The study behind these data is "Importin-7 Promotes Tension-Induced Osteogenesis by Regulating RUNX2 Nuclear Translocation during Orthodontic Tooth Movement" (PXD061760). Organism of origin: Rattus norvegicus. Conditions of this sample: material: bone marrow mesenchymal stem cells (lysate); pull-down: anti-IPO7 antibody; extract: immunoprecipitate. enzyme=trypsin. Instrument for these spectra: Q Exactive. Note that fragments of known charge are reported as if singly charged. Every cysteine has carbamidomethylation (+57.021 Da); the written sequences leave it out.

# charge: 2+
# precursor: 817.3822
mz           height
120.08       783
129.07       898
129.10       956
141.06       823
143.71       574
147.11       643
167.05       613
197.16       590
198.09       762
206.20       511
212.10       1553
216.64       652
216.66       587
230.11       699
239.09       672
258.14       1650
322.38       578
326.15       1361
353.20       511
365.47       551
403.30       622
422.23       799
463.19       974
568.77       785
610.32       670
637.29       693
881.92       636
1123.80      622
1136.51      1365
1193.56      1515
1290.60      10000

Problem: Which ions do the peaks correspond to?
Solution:
y1 +K 147.11
y3 +FQ 422.23
y5 +ST 610.32
y10++ 568.77
y11 +G 1193.56
y12 +P 1290.60
b2 +AG 129.07
b3 +T 230.11
y1-H2O 129.10
y2-NH3 258.14
y12-NH3++ 637.29
b3-H2O 212.10
b4-H2O 326.15
immonium F 120.08

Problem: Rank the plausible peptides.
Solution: AGTNPGPNNSNSTFQK
Reliability: confident